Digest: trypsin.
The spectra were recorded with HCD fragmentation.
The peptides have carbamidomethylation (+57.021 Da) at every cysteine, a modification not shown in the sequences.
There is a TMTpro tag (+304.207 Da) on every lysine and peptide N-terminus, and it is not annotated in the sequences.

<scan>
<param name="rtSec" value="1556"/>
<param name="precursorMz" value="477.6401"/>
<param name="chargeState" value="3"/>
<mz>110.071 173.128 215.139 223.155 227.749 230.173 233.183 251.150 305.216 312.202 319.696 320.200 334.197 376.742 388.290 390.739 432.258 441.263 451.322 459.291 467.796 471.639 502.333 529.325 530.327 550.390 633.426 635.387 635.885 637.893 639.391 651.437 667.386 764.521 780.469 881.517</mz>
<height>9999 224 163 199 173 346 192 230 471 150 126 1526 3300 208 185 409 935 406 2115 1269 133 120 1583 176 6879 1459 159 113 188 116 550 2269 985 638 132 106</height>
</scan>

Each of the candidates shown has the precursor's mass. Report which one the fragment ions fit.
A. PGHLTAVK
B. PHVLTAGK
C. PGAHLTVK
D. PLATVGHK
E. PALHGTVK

C: PGAHLTVK. How many b and y ions does each candidate match? 5 for A, 2 for B, 12 for C, 1 for D and 7 for E.

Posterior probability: 99%
Peak annotations:
H immonium	110.07
b3	530.33
b4²⁺	334.20
y3	651.44
y1	451.32
a3	502.33
y2	550.39
b2	459.29
b4	667.39
b6-H2O²⁺	432.26
y4	764.52
a4	639.39
tag ion	305.22
b5²⁺	390.74
b6²⁺	441.26
HL internal	251.15
HL-CO internal	223.16
LT internal	215.14
y3-H2O	633.43
b5	780.47
precursor-H2O³⁺	471.64
b6	881.52